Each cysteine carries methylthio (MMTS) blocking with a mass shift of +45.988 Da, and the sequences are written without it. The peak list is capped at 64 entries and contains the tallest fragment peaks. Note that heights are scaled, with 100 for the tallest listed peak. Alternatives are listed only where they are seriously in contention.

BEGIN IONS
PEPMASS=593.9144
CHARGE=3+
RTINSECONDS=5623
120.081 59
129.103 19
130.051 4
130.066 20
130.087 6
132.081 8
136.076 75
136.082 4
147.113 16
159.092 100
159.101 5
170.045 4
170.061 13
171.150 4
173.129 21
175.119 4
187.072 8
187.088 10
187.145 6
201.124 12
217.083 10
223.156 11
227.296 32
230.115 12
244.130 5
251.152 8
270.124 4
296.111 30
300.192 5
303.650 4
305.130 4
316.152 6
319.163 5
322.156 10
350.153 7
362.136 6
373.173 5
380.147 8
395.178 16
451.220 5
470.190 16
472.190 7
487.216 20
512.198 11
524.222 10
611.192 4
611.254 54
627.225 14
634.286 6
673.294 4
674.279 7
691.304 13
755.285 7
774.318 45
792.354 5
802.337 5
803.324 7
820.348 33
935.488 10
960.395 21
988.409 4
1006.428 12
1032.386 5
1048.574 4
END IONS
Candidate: KDENFGEWYSEVCK
Posterior probability: 0.99
Also possible: -
Mods: only the fixed ones | Calculated mass: 1778.7280 Da | Backbone bonds with an ion: 12 of 13 | Measured neutral mass: 1778.721 Da | Order taken from the database: K1-D2
Annotation: 159.09 is immonium W, 136.08 is immonium Y, 120.08 is immonium F, 611.25 is y5, 774.32 is y6, 820.35 is b7, 296.11 is y2, 960.40 is y7, 487.22 is b4, 129.10 is y1-H2O, 147.11 is y1, 395.18 is y3, 470.19 is b4-NH3, 691.30 is b6, 1006.43 is b8, 524.22 is y4, 217.08 is SE internal, 187.09 is b3²⁺, 322.16 is WY-CO internal, 187.07 is GE internal, 380.15 is YSE internal, 472.19 is y7-NH3²⁺, 350.15 is WY internal, 674.28 is b6-NH3, 803.32 is b7-NH3, 634.29 is b5, 362.14 is YSE-H2O internal, 316.15 is SEV internal, 130.09 is y1-NH3, 802.34 is b7-H2O, 244.13 is b2, 373.17 is b3, 792.35 is a7, 673.29 is b6-H2O

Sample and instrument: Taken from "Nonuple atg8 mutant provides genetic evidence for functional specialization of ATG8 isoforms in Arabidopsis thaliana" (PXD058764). The analysed material came from Arabidopsis thaliana. The sample: strain: Col-0; material: seedlings, 7-day-old; extract: streptavidin pull-down of biotinylated proteins, on-bead trypsin digest. Proteins were digested with trypsin. Fragment spectra were generated by HCD and measured on Orbitrap Exploris 480.